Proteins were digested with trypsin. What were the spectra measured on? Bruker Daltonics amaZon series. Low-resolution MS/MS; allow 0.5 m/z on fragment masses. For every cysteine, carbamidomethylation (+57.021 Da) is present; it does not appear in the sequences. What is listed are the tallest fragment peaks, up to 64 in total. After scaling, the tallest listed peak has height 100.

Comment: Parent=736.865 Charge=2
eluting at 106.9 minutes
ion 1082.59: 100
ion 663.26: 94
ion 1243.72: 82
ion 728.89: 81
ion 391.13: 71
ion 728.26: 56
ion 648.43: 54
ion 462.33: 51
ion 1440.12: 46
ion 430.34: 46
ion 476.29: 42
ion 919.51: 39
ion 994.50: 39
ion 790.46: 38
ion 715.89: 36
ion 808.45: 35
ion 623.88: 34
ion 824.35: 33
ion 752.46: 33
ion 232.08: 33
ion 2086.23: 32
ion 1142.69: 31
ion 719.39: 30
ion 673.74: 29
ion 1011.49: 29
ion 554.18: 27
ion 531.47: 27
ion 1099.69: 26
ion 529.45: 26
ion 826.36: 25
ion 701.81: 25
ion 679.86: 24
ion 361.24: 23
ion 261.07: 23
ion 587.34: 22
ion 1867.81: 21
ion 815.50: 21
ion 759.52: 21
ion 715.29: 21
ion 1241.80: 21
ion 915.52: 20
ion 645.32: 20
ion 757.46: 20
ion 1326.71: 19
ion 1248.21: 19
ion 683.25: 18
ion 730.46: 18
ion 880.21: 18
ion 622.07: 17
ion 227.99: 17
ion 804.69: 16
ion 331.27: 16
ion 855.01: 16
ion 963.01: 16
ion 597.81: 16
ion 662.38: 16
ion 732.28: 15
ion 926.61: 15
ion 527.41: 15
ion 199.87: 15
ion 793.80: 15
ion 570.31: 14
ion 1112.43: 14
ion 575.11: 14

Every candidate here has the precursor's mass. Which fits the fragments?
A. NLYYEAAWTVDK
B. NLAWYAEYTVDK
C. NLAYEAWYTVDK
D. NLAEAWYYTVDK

A, NLYYEAAWTVDK. A count of matched b and y ions gives 15 for A, 10 for B, 9 for C and 8 for D.

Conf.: 99%
Interpreted peaks:
- 361.24: y3
- 391.13: b3
- 462.33: y4
- 554.18: b4
- 648.43: y5
- 679.86: y11++
- 683.25: b5
- 719.39: y6
- 728.26: p-H2O++
- 790.46: y7
- 808.45: b7-NH3
- 919.51: y8
- 994.50: b8-NH3
- 1011.49: b8
- 1082.59: y9
- 1112.43: b9
- 1326.71: b11